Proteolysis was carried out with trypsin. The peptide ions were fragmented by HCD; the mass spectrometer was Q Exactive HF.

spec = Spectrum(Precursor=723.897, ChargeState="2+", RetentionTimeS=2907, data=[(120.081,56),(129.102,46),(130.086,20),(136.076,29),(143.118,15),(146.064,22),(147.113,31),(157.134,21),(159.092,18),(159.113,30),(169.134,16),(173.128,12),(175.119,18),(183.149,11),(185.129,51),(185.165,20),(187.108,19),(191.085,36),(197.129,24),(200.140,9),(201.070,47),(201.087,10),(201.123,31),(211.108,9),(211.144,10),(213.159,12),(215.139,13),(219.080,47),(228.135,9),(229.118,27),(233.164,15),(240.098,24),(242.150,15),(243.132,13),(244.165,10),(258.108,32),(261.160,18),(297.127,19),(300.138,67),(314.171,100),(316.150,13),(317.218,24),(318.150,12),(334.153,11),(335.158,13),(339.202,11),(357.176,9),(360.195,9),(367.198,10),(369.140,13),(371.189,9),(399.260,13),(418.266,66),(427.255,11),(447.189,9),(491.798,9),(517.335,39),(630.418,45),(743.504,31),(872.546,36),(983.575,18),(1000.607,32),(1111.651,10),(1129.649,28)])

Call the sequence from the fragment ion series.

With a charge of 2+, the precursor at m/z 723.897 amounts to 1445.779 Da as a neutral molecule.

y series | from C-terminus | start H2O + H+ (19.018):
y1 147.113: +128.095 = K
y3 317.218: +170.105 = a gap that may be A + V, or G + L/I (this step gives no order)
y4 418.266: +101.048 = T
y5 517.335: +99.069 = V
y6 630.418: +113.083 = L/I
y7 743.504: +113.086 = L/I
y8 872.546: +129.042 = E
y9 1000.607: +128.061 = Q
y10 1129.649: +129.042 = E
Step from the last y ion to MH+: 317.14 = a gap that may be M + W (this step gives no order)

The b ions, taken from the N-terminus, build up from a proton (1.007):
b2 219.080: +218.073 = a gap that may be A + M(+15.99), or M + S (this step gives no order)
b3 318.150: +99.070 = V
b4 447.189: +129.039 = E

Together the steps give [gap 218.073]VEQELLVT[gap 170.105]K, with each open stretch written as its mass. Leu and Ile weigh the same, so both are written L.

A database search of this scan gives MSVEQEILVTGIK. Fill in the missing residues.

218.073: MS, 218.073 by calculation
170.105: GI, 170.106 by calculation
The peptide's calculated mass is 1445.780 Da.

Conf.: confident
Matched peaks: 300.14 -> b3-H2O, 418.27 -> y4, 201.07 -> b2-H2O, 219.08 -> b2, 129.10 -> y1-H2O, 630.42 -> y6, 517.34 -> y5, 872.55 -> y8, 191.09 -> a2, 1000.61 -> y9, 258.11 -> internal EQ, 743.50 -> y7, 147.11 -> y1, 201.12 -> internal VT, 159.11 -> internal SV-CO, 1129.65 -> y10, 229.12 -> internal VE, 317.22 -> y3, 240.10 -> internal EQ-H2O, 130.09 -> y1-NH3, 185.17 -> internal LV-CO, 187.11 -> internal SV, 983.58 -> y9-NH3, 316.15 -> internal SVE, 215.14 -> internal EI-CO, 243.13 -> internal EI, 318.15 -> b3, 213.16 -> internal LV, 173.13 -> internal VT-CO, 211.11 -> internal VE-H2O, 357.18 -> internal VEQ, 491.80 -> y9-H2O++, 447.19 -> b4